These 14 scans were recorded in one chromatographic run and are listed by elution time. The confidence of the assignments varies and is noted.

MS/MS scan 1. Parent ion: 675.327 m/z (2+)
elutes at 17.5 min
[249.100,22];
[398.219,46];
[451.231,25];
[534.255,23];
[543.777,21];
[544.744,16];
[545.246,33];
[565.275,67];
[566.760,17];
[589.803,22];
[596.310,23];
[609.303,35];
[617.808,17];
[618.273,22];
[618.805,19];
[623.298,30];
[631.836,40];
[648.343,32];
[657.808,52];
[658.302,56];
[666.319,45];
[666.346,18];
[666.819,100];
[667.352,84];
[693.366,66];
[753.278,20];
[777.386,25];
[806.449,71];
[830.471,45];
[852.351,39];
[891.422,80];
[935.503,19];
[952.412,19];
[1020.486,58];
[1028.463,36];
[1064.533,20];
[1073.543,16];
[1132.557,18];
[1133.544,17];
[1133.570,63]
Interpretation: LFHVVHDEHTD with an M+1 precursor
ID confidence: leaning
Lower-ranked matches: AMC(+57.02)RLQGQTER (doubtful)
The fragments do not clearly separate these candidates.
Observed mass: 1348.639 Da (M+1 peak)
Fragment ions for the leading candidate: y6+ = 753.278 | y7+ = 852.351 | y9++ = 544.744 | y10++ = 618.273 | b3+ = 398.219 | y9++ isotope = 545.246

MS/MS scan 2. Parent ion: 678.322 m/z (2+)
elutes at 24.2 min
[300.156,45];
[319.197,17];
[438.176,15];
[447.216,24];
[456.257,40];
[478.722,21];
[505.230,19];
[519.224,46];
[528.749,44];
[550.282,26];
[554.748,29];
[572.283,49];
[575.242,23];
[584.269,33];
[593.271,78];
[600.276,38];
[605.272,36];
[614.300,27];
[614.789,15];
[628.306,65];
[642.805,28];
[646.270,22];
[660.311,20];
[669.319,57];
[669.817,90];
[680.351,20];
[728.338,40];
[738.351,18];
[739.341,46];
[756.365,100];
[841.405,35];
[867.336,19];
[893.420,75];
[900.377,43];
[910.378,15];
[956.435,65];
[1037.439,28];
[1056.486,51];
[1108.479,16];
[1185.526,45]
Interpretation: AVEYHQGDHATK
ID confidence: confident
Lower-ranked matches: none
Formula: C58H86N18O20
Observed mass: 1354.629 Da
Fragment ions: y3+ = 319.197 | y4+ = 456.257 | y6+ = 628.306 | y7+ = 756.365 | y8+ = 893.420 | y8++ = 447.216 | y9+ = 1056.486 | y9++ = 528.749 | y10+ = 1185.526 | y10++ = 593.271 | y11++ = 642.805 | b3+ = 300.156 | b5+ = 600.276 | b6+ = 728.338 | b8+ = 900.377 | b9+ = 1037.439 | b9++ = 519.224 | b10+ = 1108.479 | b10++ = 554.748 | b11++ = 605.272 | y7-H2O+ = 738.351 | y7-NH3+ = 739.341 | y10-H2O++ = 584.269 | a5+ = 572.283 | parent-H2O++ = 669.319 | parent-NH3++ = 669.817 | int HQGD = 438.176

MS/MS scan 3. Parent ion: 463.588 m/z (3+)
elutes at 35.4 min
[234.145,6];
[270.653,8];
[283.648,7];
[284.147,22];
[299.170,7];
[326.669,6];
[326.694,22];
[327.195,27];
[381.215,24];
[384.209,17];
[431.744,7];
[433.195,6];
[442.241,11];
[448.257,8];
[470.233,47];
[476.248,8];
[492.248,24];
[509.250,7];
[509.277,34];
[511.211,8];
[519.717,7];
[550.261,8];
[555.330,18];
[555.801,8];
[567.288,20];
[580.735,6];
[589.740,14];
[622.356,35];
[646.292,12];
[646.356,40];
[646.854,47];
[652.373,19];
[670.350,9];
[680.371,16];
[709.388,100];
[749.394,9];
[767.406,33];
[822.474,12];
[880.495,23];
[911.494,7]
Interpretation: FINMLSIWYAK with an M+3 precursor
ID confidence: confident
Lower-ranked matches: none
Formula: C68H100N14O15S
Observed mass: 1387.742 Da (M+3 peak)
Fragment ions: y3+ = 381.215 | y4+ = 567.288 | y4++ = 284.147 | y5+ = 680.371 | y6+ = 767.406 | y6++ = 384.209 | y7+ = 880.495 | y4-NH3+ = 550.261 | y6-H2O+ = 749.394 | y7-H2O++ = 431.744

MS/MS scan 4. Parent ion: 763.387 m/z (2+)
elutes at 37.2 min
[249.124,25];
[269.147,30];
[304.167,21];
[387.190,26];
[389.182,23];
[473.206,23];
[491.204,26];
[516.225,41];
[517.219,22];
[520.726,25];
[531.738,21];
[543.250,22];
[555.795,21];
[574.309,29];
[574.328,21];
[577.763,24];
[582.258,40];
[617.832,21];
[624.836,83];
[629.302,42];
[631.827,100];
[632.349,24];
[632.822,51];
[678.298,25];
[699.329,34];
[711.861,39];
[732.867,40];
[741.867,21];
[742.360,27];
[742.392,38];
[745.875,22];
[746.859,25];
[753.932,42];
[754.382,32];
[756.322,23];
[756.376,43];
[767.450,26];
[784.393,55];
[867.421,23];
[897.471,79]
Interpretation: NYTHILGGSSTFTK
ID confidence: fairly confident
Lower-ranked matches: none
Formula: C68H104N18O22
Observed mass: 1524.759 Da
Fragment ions: y8+ = 784.393 | y9+ = 897.471 | y11++ = 574.309 | y12++ = 624.836 | b4+ = 516.225 | b5+ = 629.302 | b6+ = 742.392 | parent-H2O++ = 754.382

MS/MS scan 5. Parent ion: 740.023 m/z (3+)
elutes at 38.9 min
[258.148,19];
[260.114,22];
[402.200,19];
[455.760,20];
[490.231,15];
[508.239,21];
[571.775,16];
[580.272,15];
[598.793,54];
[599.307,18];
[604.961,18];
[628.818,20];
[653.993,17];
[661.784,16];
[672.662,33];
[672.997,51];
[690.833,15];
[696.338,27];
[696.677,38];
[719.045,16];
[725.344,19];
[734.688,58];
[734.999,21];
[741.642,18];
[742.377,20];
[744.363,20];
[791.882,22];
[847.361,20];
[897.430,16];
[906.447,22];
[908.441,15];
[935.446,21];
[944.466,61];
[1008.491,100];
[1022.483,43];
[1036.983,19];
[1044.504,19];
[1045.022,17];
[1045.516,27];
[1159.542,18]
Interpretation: MAGASEK(+57.02)DIVHSGLEQTMEK
ID confidence: doubtful
Lower-ranked matches: none
Observed mass: 2217.047 Da
Fragment ions: y4+ = 508.239 | y8+ = 935.446 | y9+ = 1022.483 | y10+ = 1159.542 | y10++ = 580.272 | y16++ = 944.466 | y18++ = 1008.491 | y18+++ = 672.662 | y19+++ = 696.338 | b8+ = 847.361 | b11++ = 598.793 | b15++ = 791.882 | b17++ = 906.447 | y2-H2O+ = 258.148 | y4-H2O+ = 490.231 | b17-H2O++ = 897.430 | int SEK(+57.02) = 402.200 | y18+++ isotope = 672.997 | y19+++ isotope = 696.677

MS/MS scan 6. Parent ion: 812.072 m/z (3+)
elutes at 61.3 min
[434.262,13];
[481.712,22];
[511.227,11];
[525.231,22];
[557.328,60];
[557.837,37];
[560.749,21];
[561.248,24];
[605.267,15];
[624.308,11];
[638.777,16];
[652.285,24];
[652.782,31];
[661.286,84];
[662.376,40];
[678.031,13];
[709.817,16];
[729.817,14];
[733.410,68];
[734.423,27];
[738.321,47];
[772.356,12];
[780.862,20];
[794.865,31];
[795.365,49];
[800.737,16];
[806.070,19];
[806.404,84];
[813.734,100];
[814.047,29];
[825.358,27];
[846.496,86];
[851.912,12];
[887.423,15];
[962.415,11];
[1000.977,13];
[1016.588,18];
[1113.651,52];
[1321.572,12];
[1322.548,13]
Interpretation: C(+39.99)SATHTALHSASNPGILALDISSK
ID confidence: doubtful
Lower-ranked matches: none
Observed mass: 2433.194 Da
Fragment ions: y4+ = 434.262 | y6+ = 662.376 | y7+ = 733.410 | y8+ = 846.496 | y10+ = 1016.588 | y11+ = 1113.651 | y11++ = 557.328 | b8+ = 825.358 | b9+ = 962.415 | b9++ = 481.712 | b10++ = 525.231 | b11++ = 560.749 | b13+ = 1321.572 | b13++ = 661.286 | b14++ = 709.817 | b15++ = 738.321 | b16++ = 794.865 | b20++ = 1000.977 | b13-H2O++ = 652.285 | b13-NH3++ = 652.782 | b15-NH3++ = 729.817 | parent-H2O+++ = 806.070 | parent-NH3+++ = 806.404 | b11++ isotope = 561.248 | b16++ isotope = 795.365

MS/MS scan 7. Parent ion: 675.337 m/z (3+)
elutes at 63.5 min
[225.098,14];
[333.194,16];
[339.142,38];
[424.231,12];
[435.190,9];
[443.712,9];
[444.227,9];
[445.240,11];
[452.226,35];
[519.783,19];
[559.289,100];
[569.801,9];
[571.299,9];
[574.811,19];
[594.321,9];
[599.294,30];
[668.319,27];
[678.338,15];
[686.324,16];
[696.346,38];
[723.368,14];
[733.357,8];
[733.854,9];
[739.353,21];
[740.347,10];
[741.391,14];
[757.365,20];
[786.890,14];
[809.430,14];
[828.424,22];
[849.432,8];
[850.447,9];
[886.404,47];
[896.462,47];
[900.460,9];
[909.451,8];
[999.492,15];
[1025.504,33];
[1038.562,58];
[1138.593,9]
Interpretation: FHFS(-18.01)KQEIESLC(+57.02)TIFR
ID confidence: doubtful
Lower-ranked matches: none
Observed mass: 2022.989 Da
Fragment ions: y5+ = 696.346 | y6+ = 809.430 | y7+ = 896.462 | y8+ = 1025.504 | y9+ = 1138.593 | y9++ = 569.801 | b6+ = 757.365 | b7+ = 886.404 | b7++ = 443.712 | b8+ = 999.492 | y5-H2O+ = 678.338 | b6-H2O+ = 739.353 | b6-NH3+ = 740.347 | b10-H2O++ = 599.294

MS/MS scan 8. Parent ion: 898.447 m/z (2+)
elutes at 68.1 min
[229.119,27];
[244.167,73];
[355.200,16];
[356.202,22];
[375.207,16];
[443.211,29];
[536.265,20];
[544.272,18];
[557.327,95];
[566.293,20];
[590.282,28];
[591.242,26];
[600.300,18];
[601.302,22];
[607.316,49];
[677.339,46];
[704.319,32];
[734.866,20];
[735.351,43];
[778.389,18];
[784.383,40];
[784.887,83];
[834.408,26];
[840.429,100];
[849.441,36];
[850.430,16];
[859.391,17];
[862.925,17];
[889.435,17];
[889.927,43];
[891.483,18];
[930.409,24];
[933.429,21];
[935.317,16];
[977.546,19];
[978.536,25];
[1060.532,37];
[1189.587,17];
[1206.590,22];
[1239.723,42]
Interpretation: no confident match
Observed mass: 1794.879 Da

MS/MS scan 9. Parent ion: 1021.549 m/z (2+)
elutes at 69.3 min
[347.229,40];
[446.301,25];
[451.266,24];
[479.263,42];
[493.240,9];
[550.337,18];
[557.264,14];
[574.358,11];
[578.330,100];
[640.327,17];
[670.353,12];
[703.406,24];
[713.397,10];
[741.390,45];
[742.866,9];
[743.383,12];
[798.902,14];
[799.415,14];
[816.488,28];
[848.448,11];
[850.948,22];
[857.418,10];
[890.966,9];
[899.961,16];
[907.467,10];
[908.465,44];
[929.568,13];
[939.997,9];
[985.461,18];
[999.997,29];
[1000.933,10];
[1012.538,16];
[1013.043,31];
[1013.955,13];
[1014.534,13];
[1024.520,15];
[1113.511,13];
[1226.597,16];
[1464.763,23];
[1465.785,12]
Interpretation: unassigned
Observed mass: 2041.083 Da

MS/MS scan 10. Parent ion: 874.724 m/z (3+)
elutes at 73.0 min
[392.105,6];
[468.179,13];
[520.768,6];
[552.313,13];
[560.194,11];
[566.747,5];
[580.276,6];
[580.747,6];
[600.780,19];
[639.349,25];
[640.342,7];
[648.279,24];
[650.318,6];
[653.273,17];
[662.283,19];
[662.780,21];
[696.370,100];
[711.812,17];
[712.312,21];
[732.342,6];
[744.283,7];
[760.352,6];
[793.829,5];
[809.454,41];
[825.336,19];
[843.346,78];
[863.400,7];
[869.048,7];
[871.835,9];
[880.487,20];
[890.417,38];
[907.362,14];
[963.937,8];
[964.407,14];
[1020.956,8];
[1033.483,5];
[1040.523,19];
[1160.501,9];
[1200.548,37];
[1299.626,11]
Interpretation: FC(+57.02)HDPSVP(+15.99)FGYVC(+57.02)C(+57.02)ALGSTIYR
ID confidence: leaning
Lower-ranked matches: none
Observed mass: 2621.150 Da
Fragment ions: y4+ = 552.313 | y5+ = 639.349 | y6+ = 696.370 | y7+ = 809.454 | y8+ = 880.487 | y9+ = 1040.523 | y9++ = 520.768 | y10+ = 1200.548 | y10++ = 600.780 | y11+ = 1299.626 | y11++ = 650.318 | y13++ = 760.352 | y15++ = 890.417 | b4+ = 560.194 | b6+ = 744.283 | b7+ = 843.346 | b10+ = 1160.501 | b10++ = 580.747 | b11++ = 662.283 | b12++ = 711.812 | b14++ = 871.835 | b15++ = 907.362 | b7-H2O+ = 825.336 | b11-H2O++ = 653.273 | parent-NH3+++ = 869.048 | int C(+57.02)C(+57.02)A = 392.105 | int P(+15.99)FGYV = 580.276 | b11++ isotope = 662.780 | b12++ isotope = 712.312

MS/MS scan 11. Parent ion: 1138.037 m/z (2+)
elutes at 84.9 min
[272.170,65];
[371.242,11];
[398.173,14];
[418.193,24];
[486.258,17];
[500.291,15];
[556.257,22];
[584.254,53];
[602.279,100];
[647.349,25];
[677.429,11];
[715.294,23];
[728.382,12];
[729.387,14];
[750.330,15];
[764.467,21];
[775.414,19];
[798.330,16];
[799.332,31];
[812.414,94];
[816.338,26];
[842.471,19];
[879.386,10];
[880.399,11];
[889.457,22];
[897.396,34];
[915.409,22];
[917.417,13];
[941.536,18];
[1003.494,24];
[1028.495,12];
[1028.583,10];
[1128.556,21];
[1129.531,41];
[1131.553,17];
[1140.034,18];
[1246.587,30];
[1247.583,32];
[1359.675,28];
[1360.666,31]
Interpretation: FSYWMTVIDQNNQFEVPR with an M+1 precursor
ID confidence: confident
Lower-ranked matches: none
Formula: C104H148N26O30S
Observed mass: 2274.059 Da (M+1 peak)
Fragment ions: y2+ = 272.170 | y3+ = 371.242 | y4+ = 500.291 | y5+ = 647.349 | y6+ = 775.414 | y7+ = 889.457 | y8+ = 1003.494 | y9+ = 1131.553 | y10+ = 1246.587 | y11+ = 1359.675 | b3+ = 398.173 | b4+ = 584.254 | b5+ = 715.294 | b6+ = 816.338 | b7+ = 915.409 | b8+ = 1028.495 | b6-H2O+ = 798.330 | b7-H2O+ = 897.396 | a4+ = 556.257 | b6-H2O+ isotope = 799.332 | y10+ isotope = 1247.583

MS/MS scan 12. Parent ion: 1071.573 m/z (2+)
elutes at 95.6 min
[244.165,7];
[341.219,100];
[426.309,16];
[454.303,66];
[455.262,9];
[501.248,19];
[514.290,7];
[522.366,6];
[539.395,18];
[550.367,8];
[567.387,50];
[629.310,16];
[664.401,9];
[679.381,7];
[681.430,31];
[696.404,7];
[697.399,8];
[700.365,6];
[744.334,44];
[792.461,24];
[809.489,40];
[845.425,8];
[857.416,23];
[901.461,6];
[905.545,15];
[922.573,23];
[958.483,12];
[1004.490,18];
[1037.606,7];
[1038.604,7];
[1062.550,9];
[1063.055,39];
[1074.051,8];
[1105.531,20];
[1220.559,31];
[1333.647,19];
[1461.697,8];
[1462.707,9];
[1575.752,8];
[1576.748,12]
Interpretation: no peptide assigned
Observed mass: 2141.131 Da

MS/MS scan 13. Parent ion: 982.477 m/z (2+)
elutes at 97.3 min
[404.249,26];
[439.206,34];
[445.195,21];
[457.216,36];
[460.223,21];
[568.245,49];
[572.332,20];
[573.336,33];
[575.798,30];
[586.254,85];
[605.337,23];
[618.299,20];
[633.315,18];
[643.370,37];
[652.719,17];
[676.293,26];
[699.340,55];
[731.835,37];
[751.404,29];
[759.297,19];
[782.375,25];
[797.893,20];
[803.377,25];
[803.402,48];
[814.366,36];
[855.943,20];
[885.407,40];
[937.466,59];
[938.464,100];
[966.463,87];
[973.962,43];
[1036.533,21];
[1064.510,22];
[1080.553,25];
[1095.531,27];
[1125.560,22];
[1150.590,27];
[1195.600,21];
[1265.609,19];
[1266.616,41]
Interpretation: C(+39.99)LLSEIDALYC(+57.02)AHFIR
ID confidence: leaning
Lower-ranked matches: none
Observed mass: 1962.939 Da
Fragment ions: y4+ = 572.332 | y5+ = 643.370 | y6+ = 803.402 | y7+ = 966.463 | y9+ = 1150.590 | y9++ = 575.798 | y10+ = 1265.609 | y10++ = 633.315 | y13++ = 797.893 | b4+ = 457.216 | b5+ = 586.254 | b6+ = 699.340 | b7+ = 814.366 | b8+ = 885.407 | b4-H2O+ = 439.206 | b5-H2O+ = 568.245 | parent-NH3++ = 973.962 | int SEID = 445.195

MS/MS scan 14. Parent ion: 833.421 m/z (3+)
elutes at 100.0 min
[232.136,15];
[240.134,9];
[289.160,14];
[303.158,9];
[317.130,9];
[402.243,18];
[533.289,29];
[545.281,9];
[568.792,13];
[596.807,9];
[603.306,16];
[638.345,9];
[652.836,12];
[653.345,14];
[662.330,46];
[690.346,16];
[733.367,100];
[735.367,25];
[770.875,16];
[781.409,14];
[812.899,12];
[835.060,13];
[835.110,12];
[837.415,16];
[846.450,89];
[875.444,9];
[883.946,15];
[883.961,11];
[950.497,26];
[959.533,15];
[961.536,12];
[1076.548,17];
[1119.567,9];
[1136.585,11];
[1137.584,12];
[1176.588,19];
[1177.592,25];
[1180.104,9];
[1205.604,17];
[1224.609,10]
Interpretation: GYYKPIDIWSVGC(+57.02)ILAEMIGGR
ID confidence: confident
Lower-ranked matches: none
Formula: C114H176N28O31S2
Observed mass: 2497.241 Da
Fragment ions: y2+ = 232.136 | y3+ = 289.160 | y4+ = 402.243 | y5+ = 533.289 | y6+ = 662.330 | y7+ = 733.367 | y8+ = 846.450 | y9+ = 959.533 | y10+ = 1119.567 | y11+ = 1176.588 | b7+ = 837.415 | b8+ = 950.497 | b9+ = 1136.585 | b9++ = 568.792 | b12++ = 690.346 | b10-H2O+ = 1205.604 | b10-H2O++ = 603.306 | b11-H2O++ = 652.836 | int VGC(+57.02) = 317.130 | b9+ isotope = 1137.584 | y11+ isotope = 1177.592

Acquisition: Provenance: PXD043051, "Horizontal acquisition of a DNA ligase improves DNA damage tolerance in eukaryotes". Species: Adineta vaga. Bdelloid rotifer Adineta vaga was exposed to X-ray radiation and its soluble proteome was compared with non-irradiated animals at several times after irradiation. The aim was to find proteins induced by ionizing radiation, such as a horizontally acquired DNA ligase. Sample conditions: material: whole animal soluble protein extract. The enzyme used for digestion was trypsin. The data come from timsTOF Pro.